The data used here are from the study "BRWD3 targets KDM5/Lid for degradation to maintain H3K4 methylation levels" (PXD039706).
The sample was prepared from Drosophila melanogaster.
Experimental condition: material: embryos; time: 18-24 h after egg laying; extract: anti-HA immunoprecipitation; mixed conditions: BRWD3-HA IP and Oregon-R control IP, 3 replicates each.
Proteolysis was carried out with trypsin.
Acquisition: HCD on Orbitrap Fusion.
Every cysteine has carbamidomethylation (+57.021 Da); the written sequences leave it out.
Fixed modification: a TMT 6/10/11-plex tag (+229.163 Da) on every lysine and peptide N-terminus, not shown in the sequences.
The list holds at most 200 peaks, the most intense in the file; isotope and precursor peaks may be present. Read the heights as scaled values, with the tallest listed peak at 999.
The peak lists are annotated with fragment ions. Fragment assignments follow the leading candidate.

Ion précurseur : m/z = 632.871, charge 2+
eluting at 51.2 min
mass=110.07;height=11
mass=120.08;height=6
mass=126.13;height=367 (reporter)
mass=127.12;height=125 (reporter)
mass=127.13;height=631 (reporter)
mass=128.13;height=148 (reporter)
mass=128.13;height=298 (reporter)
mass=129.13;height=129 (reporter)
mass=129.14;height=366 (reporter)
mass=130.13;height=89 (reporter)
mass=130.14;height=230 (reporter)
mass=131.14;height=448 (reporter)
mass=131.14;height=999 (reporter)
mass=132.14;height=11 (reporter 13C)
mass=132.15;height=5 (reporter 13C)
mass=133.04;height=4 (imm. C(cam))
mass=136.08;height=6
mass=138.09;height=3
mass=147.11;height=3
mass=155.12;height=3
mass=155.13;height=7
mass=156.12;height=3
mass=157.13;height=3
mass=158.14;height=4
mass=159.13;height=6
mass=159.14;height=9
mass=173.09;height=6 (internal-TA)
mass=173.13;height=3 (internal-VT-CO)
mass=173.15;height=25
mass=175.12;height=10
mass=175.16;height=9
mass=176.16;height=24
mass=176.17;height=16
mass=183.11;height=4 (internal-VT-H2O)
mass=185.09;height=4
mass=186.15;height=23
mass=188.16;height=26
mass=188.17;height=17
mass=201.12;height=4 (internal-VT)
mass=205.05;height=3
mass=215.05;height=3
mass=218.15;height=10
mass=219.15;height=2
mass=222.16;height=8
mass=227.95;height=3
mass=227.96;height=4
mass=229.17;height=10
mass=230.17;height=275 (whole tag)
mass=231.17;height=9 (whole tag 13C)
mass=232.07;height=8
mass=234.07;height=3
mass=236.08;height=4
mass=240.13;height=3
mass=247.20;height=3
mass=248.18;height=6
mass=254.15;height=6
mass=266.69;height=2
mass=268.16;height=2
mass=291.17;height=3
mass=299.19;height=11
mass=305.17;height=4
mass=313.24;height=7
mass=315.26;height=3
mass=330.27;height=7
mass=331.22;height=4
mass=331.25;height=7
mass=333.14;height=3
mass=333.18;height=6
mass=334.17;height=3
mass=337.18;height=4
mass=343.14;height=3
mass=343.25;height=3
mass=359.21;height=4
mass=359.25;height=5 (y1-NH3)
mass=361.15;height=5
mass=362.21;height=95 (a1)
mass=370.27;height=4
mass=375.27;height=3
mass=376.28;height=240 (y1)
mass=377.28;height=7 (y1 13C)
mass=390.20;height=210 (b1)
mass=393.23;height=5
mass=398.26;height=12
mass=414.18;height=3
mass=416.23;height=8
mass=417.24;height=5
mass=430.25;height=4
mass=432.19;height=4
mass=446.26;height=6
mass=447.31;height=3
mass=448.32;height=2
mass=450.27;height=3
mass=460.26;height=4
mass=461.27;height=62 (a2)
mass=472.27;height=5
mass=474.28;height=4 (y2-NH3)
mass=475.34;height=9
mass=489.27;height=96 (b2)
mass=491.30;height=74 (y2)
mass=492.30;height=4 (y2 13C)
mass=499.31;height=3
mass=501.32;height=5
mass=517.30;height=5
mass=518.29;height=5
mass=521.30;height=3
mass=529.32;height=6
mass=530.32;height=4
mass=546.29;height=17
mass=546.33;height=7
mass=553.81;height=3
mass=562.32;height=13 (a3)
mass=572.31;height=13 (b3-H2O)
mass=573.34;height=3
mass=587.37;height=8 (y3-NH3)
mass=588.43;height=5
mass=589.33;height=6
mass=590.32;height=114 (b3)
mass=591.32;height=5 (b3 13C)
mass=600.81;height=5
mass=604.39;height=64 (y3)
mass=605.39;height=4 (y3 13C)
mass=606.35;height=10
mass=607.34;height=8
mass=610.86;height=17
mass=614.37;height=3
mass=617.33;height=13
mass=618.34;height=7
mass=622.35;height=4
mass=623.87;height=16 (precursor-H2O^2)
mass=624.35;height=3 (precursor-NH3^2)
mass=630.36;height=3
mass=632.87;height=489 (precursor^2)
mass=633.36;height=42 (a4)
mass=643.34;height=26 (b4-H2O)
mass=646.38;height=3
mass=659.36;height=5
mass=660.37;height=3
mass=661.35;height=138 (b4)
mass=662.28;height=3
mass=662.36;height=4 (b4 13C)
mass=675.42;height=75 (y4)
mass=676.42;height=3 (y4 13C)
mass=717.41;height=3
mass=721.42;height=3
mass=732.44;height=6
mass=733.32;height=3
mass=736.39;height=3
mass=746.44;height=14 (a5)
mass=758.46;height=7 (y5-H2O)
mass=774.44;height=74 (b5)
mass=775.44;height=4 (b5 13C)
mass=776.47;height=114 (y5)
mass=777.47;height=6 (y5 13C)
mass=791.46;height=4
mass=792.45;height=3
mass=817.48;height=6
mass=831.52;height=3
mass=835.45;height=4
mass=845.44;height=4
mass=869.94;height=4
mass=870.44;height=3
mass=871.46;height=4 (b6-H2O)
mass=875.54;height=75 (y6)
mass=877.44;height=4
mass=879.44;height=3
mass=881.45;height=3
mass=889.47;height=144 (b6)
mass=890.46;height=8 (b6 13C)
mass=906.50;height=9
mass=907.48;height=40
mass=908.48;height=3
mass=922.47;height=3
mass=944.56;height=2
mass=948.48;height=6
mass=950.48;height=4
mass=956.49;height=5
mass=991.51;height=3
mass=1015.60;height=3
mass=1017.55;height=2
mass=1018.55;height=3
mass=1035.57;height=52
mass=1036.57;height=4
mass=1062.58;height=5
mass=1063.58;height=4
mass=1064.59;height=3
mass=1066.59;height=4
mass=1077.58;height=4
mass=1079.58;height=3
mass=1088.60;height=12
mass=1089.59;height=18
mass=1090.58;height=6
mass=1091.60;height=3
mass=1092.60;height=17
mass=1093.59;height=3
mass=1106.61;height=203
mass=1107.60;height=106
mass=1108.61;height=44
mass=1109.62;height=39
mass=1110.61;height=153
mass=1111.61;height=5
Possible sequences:
#1 CVTALDK - 99%
PTMs: only the fixed ones
Chemical formula: C49[13C]8H99N11[15N]2O16S
Share of listed intensity explained: 82%
Bond coverage: 6 of 6
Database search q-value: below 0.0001